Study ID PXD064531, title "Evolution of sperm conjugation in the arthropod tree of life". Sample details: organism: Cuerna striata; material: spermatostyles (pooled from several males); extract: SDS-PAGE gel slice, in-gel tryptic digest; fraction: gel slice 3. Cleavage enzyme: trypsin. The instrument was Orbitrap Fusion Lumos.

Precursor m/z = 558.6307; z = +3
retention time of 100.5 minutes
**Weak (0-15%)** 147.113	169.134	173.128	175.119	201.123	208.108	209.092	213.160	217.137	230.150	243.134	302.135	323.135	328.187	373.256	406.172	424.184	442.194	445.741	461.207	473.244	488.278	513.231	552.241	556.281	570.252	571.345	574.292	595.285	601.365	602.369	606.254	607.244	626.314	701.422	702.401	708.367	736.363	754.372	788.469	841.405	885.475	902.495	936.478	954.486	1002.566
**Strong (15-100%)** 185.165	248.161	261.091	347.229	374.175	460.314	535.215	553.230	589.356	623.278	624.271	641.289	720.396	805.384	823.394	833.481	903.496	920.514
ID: QPNTEALSLMELVTK
Probability correct: 99%
Modifications: none
Mass error: -0.2 ppm
Intensity explained: 71%
Neutral mass: 1672.870 Da
Residues the ladder does not order: Q1-E5
Annotated peaks: y(1) at 147.113, internal-LS-CO at 173.128, internal-LV-CO at 185.165, internal-LS at 201.123, b(2)-H2O at 208.108, b(2)-NH3 at 209.092, internal-LV at 213.160, y(2)-H2O at 230.150, internal-EL at 243.134, y(2) at 248.161, internal-ME at 261.091, internal-TEA at 302.135, b(3)-NH3 at 323.135, y(3) at 347.229, internal-LME at 374.175, b(4)-NH3 at 424.184, internal-PNTE at 442.194, y(4) at 460.314, internal-SLME at 461.207, internal-MELV at 473.244, internal-PNTEA at 513.231, b(5)-H2O at 552.241, b(5)-NH3 at 553.230, b(5) at 570.252, y(5)-H2O at 571.345, y(5) at 589.356, b(6)-H2O at 623.278, internal-PNTEAL at 626.314, b(6) at 641.289, y(6) at 720.396, b(7)-H2O at 736.363, b(7) at 754.372, b(8)-H2O at 823.394, y(7) at 833.481, b(8) at 841.405, y(8)-H2O at 902.495, y(8) at 920.514, b(9)-H2O at 936.478, b(9) at 954.486